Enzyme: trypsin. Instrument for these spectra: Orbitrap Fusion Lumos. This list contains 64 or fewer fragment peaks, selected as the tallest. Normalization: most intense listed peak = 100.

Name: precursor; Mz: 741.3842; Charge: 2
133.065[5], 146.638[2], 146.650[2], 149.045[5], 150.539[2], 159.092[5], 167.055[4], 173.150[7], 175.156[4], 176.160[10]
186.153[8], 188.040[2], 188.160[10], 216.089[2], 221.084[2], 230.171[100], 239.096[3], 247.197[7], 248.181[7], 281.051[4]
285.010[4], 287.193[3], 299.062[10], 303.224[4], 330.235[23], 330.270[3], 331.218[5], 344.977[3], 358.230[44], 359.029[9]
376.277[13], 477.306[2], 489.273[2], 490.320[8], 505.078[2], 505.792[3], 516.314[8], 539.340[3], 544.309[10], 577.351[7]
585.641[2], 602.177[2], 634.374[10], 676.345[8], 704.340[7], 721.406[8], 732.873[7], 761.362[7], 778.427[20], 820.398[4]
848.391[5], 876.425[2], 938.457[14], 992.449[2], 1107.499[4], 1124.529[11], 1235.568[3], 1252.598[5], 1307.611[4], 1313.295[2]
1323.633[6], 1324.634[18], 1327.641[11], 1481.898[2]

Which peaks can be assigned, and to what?
159.092 is W immonium | 230.171 is whole tag | 330.235 is a1 | 358.230 is b1 | 376.277 is y1 | 490.320 is y2 | 516.314 is a2 | 544.309 is b2 | 577.351 is y3 | 634.374 is y4 | 676.345 is a3 | 704.340 is b3 | 721.406 is y5 | 732.873 is precursor-NH3++ | 761.362 is b4 | 778.427 is y6 | 820.398 is a5 | 848.391 is b5 | 938.457 is y7 | 992.449 is b7 | 1124.529 is y8

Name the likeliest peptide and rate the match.
(tmt)-QWC(cam)GSGSNK(tmt)
ID confidence: very strong

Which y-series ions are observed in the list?
y1, y2, y3, y4, y5, y6, y7 and y8.

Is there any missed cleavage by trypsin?
No missed sites.